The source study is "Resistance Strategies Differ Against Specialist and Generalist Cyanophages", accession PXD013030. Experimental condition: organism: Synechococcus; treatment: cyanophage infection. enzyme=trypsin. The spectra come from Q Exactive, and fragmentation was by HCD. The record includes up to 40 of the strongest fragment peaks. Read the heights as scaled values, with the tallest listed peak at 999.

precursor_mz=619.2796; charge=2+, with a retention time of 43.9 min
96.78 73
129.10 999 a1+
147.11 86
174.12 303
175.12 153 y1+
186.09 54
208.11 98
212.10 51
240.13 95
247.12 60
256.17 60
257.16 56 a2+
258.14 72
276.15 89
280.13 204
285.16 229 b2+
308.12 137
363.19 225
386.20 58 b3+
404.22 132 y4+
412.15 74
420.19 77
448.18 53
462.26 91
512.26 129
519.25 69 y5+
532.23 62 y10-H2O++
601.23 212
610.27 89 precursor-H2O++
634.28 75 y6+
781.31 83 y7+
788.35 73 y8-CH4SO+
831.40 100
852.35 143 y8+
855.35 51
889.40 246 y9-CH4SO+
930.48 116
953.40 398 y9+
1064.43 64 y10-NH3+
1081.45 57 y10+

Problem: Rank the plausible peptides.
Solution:
#1 [+57.0215]-VQTAM[+15.9949]DDGATR, probable, 85%

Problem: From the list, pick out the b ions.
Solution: b2 and b3.

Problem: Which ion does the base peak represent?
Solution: Ion: a1+. m/z: 129.10. Corresponds to the first residue (V), charge 1+, minus CO.

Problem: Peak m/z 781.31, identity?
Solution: m/z 781.31 represents y7+, namely the last 7 residues (MDDGATR), charge 1+.